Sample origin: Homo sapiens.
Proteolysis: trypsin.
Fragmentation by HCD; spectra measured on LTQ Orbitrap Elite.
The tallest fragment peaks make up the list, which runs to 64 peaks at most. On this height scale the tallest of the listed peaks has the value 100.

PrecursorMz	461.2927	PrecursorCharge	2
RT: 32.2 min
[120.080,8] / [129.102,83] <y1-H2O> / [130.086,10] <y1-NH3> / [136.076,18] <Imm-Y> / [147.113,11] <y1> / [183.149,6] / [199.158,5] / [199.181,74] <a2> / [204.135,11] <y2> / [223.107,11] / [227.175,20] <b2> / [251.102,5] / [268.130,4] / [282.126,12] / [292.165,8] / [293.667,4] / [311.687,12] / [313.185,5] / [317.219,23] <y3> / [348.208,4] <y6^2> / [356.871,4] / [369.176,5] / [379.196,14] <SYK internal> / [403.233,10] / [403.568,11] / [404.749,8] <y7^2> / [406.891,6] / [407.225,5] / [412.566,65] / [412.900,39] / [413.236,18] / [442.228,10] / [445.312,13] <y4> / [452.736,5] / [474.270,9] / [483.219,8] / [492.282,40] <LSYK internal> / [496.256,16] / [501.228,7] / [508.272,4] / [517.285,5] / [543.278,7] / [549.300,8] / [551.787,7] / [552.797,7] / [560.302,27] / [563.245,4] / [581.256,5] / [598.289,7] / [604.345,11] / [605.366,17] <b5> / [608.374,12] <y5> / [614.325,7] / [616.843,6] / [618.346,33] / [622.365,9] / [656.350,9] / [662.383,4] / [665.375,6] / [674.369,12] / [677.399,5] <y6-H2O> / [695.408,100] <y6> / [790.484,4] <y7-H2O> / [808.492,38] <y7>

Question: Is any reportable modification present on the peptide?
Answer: Negative.

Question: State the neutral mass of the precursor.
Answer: The calculation (m/z − 1.00728) × 2 returns 920.571 Da.

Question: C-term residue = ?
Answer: K (lysine).

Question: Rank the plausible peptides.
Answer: ILSYKIGK (confidence 99%)

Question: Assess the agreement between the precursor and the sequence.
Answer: Calc. m/z 461.2920, error +1.5 ppm.

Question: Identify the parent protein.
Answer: F-actin-capping protein subunit alpha-1 (CAPZA1, P52907), residues 274 to 281 (shared; other genes: 1).